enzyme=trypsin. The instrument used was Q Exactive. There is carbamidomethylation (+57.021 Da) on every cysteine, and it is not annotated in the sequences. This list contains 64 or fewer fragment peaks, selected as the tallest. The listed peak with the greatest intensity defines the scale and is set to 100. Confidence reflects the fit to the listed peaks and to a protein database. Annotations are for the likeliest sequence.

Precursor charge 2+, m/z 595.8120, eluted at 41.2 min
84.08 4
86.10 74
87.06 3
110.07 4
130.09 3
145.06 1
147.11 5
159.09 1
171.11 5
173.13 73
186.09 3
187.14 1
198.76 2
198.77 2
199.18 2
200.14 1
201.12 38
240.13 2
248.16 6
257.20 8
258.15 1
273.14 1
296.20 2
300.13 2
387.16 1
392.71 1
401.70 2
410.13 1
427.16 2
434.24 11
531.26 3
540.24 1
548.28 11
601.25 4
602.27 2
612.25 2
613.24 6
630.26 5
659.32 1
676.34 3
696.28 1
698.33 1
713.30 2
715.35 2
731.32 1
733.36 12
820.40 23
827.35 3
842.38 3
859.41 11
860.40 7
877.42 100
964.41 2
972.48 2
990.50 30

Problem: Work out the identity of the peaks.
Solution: 147.11 [y1+ +K] | 248.16 [y2+ +T] | 434.24 [y3+ +W] | 548.28 [y4+ +N] | 676.34 [y5+ +Q] | 733.36 [y6+ +G] | 820.40 [y7+ +S] | 877.42 [y8+ +G] | 990.50 [y9+ +I] | 201.12 [b2+ +SL] | 130.09 [y1-NH3+] | 531.26 [y4-NH3+] | 659.32 [y5-NH3+] | 715.35 [y6-H2O+] | 401.70 [y7-H2O++] | 859.41 [y8-H2O+] | 860.40 [y8-NH3+] | 296.20 [b3-H2O+] | 173.13 [a2+] | 145.06 [int GS] | 171.11 [int IG] | 186.09 [int GQ] | 240.13 [int IGS-H2O] | 258.15 [int IGS] | 300.13 [int GQN] | 387.16 [int SGQN] | 84.08 [immonium K-NH3] | 86.10 [immonium L/I] | 87.06 [immonium N] | 159.09 [immonium W]

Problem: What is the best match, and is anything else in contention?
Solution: SLIGSGQNWTK (0.99)

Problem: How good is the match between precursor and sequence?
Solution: Error in ppm: +0.3 (calculated m/z 595.8118).

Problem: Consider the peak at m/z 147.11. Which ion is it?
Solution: m/z 147.11 is due to y1+, that is, the last residue (K), charge 1+.